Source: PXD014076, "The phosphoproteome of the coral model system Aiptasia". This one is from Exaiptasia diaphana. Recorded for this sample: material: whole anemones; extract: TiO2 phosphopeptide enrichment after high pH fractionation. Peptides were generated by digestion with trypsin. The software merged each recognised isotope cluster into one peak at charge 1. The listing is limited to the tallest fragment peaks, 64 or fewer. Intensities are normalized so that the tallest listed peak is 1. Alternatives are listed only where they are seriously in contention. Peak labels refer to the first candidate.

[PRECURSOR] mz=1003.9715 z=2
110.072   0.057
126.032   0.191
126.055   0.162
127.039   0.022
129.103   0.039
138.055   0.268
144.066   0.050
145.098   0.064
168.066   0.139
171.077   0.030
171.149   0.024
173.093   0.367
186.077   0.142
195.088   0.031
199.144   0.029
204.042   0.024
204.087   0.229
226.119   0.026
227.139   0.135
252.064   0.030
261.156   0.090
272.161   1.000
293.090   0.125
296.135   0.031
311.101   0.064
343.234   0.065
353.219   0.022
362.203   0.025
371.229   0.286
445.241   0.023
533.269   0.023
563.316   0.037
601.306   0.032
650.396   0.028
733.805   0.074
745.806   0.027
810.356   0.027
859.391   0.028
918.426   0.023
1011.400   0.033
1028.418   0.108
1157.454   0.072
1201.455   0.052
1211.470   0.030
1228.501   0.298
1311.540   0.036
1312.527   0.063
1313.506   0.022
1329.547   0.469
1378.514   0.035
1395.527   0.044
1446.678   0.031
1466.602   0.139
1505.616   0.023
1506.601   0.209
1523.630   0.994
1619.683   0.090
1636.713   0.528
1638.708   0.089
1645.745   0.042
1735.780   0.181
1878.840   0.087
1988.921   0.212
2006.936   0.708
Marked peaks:
ion	m/z
y2+	261.156
y3+	362.203
y5+	533.269
y10+	1157.454
y11+	1228.501
y12+	1329.547
y13+	1466.602
y13++	733.805
y14+	1523.630
y15+	1636.713
y16+	1735.780
b2+	173.093
b3+	272.161
b4+	371.229
b16+	1645.745
y1-H2O+	129.103
y11-NH3+	1211.470
y12-H2O+	1311.540
y12-NH3+	1312.527
y14-H2O+	1505.616
y14-NH3+	1506.601
y15-NH3+	1619.683
y16-H2O++	859.391
b4-H2O+	353.219
a2+	145.098
a4+	343.234
p+	2006.936
int VV-CO	171.149
int GH	195.088
int VV	199.144
int GHT	296.135
immonium H	110.072
Call: TAVVIGHTAEGC(+57.02)QQGNTNK + a sodium ion in place of a proton (+21.982 Da) (site open) (confidence 0.90)
Protein: Profilin (A0A913XEW5) | Residues: 108-126 | Precursor neutral mass: 2005.928 Da